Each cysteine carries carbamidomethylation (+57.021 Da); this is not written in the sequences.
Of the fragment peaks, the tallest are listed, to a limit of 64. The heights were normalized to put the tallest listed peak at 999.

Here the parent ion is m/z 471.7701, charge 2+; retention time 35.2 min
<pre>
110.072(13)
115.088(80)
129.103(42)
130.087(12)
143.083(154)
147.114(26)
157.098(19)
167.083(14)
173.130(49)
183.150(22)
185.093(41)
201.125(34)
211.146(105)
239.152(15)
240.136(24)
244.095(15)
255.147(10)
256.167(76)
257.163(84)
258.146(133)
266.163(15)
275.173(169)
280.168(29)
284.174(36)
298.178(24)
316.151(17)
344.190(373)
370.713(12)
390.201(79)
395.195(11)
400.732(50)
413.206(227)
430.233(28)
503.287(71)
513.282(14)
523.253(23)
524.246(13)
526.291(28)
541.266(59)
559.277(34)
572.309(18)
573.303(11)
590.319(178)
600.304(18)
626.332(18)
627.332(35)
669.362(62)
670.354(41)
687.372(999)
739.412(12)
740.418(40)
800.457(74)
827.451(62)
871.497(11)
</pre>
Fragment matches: 147.114 (y1), 275.173 (y2), 390.201 (y3), 503.287 (y4), 590.319 (y5), 687.372 (y6), 344.190 (y6^2), 800.457 (y7), 400.732 (y7^2), 871.497 (y8), 143.083 (b2), 256.167 (b3), 129.103 (y1-H2O), 130.087 (y1-NH3), 257.163 (y2-H2O), 258.146 (y2-NH3), 572.309 (y5-H2O), 669.362 (y6-H2O), 115.088 (a2), 157.098 (int(PS-CO)), 167.083 (int(PS-H2O)), 173.130 (int(SL-CO)), 183.150 (int(LP-CO)), 185.093 (int(PS)), 201.125 (int(SL)), 211.146 (int(LP)), 244.095 (int(DQ)), 280.168 (int(LPS-H2O)), 298.178 (int(LPS)), 316.151 (int(SLD)), 413.206 (int(PSLD)), 541.266 (int(PSLDQ))
Suggested sequence: AALPSLDQK (almost certain)
Modified residues: none
Formula: C41H71N11O14
Monoisotopic mass: 941.5182 Da
Precursor mass error: +7.9 ppm
Matched intensity: 87%
Cleavages seen: 8 of 8
From protein: Acetylcholinesterase collagenic tail peptide (COLQ, Q9Y215)
Organism: Homo sapiens

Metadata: Derived from Homo sapiens. Acquired with HCD fragmentation.